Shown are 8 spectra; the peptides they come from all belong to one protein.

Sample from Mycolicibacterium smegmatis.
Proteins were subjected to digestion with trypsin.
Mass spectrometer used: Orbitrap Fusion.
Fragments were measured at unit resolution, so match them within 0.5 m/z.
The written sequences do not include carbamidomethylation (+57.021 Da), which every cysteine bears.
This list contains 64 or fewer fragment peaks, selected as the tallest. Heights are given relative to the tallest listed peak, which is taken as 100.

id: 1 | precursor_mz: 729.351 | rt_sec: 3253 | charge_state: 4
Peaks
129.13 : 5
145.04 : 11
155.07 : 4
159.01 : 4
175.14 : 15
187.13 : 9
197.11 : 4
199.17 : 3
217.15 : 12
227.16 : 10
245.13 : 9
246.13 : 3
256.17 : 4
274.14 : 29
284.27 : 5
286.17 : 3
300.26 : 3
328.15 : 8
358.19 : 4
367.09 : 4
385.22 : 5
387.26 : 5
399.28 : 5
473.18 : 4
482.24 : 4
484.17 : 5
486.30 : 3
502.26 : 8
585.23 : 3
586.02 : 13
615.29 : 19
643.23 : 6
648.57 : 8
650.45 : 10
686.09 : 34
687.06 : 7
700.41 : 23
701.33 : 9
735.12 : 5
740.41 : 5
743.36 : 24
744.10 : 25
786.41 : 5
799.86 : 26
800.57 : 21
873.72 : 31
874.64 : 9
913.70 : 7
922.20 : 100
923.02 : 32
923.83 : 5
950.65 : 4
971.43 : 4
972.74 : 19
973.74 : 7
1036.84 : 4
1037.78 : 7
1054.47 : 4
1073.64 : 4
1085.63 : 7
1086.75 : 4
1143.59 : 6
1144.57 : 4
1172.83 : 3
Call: SGEIDADGPETPFIDAEAQRDPTAAGKR
Chance of being right: 0.99
Explained peaks:
mz,ion
175.14,y1
700.41,y7
586.02,y11^2
650.45,y12^2
686.09,y13^2
873.72,y16^2
922.20,y17^2
615.29,y17^3
1085.63,y20^2
145.04,b2
274.14,b3
387.26,b4
971.43,b10
286.17,y2-NH3
256.17,b3-H2O
484.17,b5-H2O
1054.47,b11-H2O
743.36,y14^2 or y21^3
972.74,y18^2 or b19^2
701.33,y7 13C

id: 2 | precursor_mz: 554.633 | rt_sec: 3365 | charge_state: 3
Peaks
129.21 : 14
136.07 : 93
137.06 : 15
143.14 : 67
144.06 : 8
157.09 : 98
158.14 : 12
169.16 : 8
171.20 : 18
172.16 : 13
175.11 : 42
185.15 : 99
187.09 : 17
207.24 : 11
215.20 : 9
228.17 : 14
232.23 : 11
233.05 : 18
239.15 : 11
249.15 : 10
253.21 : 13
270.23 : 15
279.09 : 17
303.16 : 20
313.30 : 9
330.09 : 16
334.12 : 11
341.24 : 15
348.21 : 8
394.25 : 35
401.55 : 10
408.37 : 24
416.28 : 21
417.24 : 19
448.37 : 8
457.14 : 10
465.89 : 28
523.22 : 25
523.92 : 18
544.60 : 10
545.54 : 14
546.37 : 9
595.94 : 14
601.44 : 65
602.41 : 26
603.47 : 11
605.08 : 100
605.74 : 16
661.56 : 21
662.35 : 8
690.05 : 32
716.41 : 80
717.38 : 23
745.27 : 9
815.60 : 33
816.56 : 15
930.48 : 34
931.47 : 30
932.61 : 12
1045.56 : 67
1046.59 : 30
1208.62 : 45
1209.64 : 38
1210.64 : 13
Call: LAVGIYDDVDGKLQR
Chance of being right: 0.99
Explained peaks:
mz,ion
175.11,y1
303.16,y2
416.28,y3
601.44,y5
716.41,y6
815.60,y7
408.37,y7^2
930.48,y8
465.89,y8^2
1045.56,y9
523.22,y9^2
1208.62,y10
605.08,y10^2
661.56,y11^2
690.05,y12^2
185.15,b2
341.24,b4
595.94,y10-H2O^2
157.09,y1-H2O or a2
136.07,Imm-Y
602.41,y5 13C
717.38,y6 13C
816.56,y7 13C
1046.59,y9 13C
1209.64,y10 13C

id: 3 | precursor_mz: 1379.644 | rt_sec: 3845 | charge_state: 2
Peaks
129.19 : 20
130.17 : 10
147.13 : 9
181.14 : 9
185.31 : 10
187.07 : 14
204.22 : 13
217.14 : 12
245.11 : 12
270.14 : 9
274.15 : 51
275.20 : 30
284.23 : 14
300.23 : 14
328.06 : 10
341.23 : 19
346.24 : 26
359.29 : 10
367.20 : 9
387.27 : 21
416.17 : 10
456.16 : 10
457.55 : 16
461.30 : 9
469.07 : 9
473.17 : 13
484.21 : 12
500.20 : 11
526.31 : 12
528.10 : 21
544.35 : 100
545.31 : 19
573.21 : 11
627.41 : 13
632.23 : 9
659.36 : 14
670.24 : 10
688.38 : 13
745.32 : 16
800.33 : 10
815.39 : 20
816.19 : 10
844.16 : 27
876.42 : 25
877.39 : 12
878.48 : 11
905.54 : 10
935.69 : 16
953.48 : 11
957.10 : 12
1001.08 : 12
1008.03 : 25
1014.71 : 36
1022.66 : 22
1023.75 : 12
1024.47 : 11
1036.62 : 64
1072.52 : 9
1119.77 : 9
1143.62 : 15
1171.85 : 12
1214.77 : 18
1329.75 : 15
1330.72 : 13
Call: SGEIDADGPETPFIDAEAQRDPTAAGK
Chance of being right: 0.99
Explained peaks:
mz,ion
147.13,y1
204.22,y2
346.24,y4
544.35,y6
659.36,y7
815.39,y8
1014.71,y10
1143.62,y11
1214.77,y12
1329.75,y13
844.16,y16^2
274.15,b3
387.27,b4
573.21,b6
688.38,b7
745.32,b8
1072.52,b11
129.19,y1-H2O
526.31,y6-H2O
484.21,b5-H2O
670.24,b7-H2O
953.48,b10-H2O
359.29,a4
816.19,y8 13C
1330.72,y13 13C

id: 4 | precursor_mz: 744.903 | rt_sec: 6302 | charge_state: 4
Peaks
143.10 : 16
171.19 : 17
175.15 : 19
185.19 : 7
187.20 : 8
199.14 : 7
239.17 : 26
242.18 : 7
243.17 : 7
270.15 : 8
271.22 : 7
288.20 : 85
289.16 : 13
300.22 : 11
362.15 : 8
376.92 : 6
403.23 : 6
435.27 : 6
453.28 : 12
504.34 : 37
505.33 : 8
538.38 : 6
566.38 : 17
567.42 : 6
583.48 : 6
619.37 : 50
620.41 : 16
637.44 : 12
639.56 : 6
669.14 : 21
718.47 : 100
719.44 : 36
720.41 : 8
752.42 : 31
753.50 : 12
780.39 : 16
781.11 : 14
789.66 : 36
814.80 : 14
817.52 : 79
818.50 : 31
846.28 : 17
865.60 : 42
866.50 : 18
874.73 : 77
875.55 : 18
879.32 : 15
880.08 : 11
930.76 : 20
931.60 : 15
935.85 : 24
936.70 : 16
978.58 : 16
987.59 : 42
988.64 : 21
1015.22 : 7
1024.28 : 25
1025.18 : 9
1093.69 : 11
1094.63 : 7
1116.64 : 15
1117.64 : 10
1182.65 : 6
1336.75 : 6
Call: HTTLLADLLDKDPGSLGLEGLVVDTDLR
Chance of being right: 0.99
Explained peaks:
mz,ion
175.15,y1
288.20,y2
403.23,y3
504.34,y4
619.37,y5
718.47,y6
817.52,y7
987.59,y9
1116.64,y10
239.17,b2
453.28,b4
566.38,b5
637.44,b6
752.42,b7
376.92,b7^2
865.60,b8
978.58,b9
1093.69,b10
1336.75,b12
669.14,b12^2
789.66,b15^2
846.28,b16^2
874.73,b17^2
583.48,b17^3
1024.28,b20^2
270.15,y2-H2O
435.27,b4-H2O
1015.22,b20-H2O^2
505.33,y4 13C
567.42,b5 13C
620.41,y5 13C
719.44,y6 13C
753.50,b7 13C
818.50,y7 13C
866.50,b8 13C
988.64,y9 13C
1094.63,b10 13C
1117.64,y10 13C

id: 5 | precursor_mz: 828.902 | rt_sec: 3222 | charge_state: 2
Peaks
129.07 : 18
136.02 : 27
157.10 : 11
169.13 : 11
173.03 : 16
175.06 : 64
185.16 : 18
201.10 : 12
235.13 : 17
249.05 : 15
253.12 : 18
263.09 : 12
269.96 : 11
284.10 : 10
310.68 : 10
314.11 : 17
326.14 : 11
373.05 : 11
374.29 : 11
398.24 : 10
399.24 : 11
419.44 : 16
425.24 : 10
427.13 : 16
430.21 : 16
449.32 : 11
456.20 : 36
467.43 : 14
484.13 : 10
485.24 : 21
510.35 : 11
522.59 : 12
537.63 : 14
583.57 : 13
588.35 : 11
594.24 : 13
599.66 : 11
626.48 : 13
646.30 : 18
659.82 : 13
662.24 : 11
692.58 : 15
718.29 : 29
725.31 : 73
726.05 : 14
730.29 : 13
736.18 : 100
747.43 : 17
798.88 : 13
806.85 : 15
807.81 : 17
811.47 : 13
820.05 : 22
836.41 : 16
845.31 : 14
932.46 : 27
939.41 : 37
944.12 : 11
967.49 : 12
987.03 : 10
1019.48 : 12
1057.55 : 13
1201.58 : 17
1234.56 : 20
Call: LRADFDVDSSGAFTR
Chance of being right: 0.99
Explained peaks:
mz,ion
175.06,y1
725.31,y7
939.41,y9
1201.58,y11
456.20,b4
718.29,b6
932.46,b8
1019.48,b9
1234.56,b12
157.10,y1-H2O
253.12,b2-NH3
820.05,precursor-H2O^2

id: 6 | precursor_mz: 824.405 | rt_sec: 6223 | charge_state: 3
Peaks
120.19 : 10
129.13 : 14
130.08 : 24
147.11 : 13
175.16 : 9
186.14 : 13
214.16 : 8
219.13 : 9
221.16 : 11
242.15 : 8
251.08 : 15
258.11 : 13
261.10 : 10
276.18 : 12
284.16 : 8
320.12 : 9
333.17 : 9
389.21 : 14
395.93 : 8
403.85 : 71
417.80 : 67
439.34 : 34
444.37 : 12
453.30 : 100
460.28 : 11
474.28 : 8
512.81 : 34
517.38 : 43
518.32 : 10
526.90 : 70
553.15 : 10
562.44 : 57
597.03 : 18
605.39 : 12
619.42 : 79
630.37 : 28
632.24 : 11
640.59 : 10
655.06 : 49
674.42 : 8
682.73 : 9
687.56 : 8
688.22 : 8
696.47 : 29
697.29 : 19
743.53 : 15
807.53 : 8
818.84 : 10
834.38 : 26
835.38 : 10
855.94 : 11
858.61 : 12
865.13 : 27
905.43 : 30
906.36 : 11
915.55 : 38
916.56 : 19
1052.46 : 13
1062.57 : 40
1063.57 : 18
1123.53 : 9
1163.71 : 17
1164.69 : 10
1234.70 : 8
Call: DYFRDHAFANATFGDLLGALEK
Chance of being right: 0.99
Explained peaks:
mz,ion
147.11,y1
276.18,y2
389.21,y3
460.28,y4
517.38,y5
630.37,y6
743.53,y7
858.61,y8
915.55,y9
1062.57,y10
1163.71,y11
1234.70,y12
682.73,y19^3
834.38,b6
417.80,b6^2
905.43,b7
453.30,b7^2
1052.46,b8
526.90,b8^2
1123.53,b9
562.44,b9^2
619.42,b10^2
655.06,b11^2
807.53,b14^2
865.13,b15^2
129.13,y1-H2O
130.08,y1-NH3
258.11,y2-H2O
261.10,b2-H2O
696.47,b12-H2O^2
855.94,b15-H2O^2
251.08,a2
120.19,Imm-F
518.32,y5 13C
835.38,b6 13C
906.36,b7 13C
916.56,y9 13C
1063.57,y10 13C
1164.69,y11 13C

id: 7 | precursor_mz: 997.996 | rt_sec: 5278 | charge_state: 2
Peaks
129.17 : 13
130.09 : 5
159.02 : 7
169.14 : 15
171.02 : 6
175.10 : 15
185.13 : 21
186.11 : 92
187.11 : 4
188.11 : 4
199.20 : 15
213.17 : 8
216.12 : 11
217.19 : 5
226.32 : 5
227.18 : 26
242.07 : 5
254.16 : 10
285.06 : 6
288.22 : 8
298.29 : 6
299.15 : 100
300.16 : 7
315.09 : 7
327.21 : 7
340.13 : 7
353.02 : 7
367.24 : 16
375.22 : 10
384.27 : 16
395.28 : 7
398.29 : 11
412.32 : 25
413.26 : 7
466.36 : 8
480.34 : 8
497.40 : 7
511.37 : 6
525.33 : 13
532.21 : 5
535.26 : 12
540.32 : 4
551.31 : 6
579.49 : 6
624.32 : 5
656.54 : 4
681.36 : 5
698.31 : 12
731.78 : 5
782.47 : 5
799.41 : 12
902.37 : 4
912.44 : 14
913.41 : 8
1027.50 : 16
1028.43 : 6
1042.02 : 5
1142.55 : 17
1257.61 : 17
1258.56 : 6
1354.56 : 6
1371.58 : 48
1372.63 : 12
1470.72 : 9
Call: GQLILVNDDDLTYCSLR
Chance of being right: 0.99
Explained peaks:
mz,ion
175.10,y1
288.22,y2
375.22,y3
535.26,y4
698.31,y5
799.41,y6
912.44,y7
1027.50,y8
1142.55,y9
1257.61,y10
1371.58,y11
1470.72,y12
186.11,b2
299.15,b3
412.32,b4
525.33,b5
624.32,b6
681.36,y5-NH3
782.47,y6-NH3
1354.56,y11-NH3
169.14,b2-NH3
395.28,b4-NH3
384.27,a4
497.40,a5
413.26,b4 13C
913.41,y7 13C
1028.43,y8 13C
1258.56,y10 13C
1372.63,y11 13C

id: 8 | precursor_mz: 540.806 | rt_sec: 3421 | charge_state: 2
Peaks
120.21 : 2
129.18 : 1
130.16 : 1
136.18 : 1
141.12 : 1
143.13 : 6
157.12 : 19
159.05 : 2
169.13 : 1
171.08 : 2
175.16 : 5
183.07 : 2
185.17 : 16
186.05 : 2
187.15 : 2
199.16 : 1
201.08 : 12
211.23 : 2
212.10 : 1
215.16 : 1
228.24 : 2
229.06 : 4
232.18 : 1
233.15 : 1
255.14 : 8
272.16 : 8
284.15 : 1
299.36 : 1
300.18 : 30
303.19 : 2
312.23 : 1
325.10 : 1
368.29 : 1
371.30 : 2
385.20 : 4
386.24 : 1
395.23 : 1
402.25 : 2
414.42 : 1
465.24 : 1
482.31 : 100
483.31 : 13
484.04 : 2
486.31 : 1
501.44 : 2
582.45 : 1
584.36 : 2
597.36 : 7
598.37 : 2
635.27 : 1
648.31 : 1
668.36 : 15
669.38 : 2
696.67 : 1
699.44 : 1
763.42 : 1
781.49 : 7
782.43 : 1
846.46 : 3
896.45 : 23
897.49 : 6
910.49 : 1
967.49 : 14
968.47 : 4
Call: IADIADPLPR
Chance of being right: 0.99
Explained peaks:
mz,ion
175.16,y1
482.31,y4
597.36,y5
668.36,y6
896.45,y8
967.49,y9
185.17,b2
300.18,b3
255.14,y2-NH3
157.12,a2 or y1-H2O
272.16,y2 or a3
483.31,y4 13C
598.37,y5 13C
669.38,y6 13C
897.49,y8 13C
968.47,y9 13C

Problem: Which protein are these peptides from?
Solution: Aminopeptidase N (MSMEI_4573, I7FI17).

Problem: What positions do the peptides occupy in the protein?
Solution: DYFRDHAFANATFGDLLGALEK (414-435), LRADFDVDSSGAFTR (457-471), LAVGIYDDVDGKLQR (491-505), GQLILVNDDDLTYCSLR (529-545), IADIADPLPR (558-567), HTTLLADLLDKDPGSLGLEGLVVDTDLR (667-694), SGEIDADGPETPFIDAEAQRDPTAAGK (704-730), SGEIDADGPETPFIDAEAQRDPTAAGKR (704-731).

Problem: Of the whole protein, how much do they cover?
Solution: The coverage comes to 135 of 860 residues, or 16%.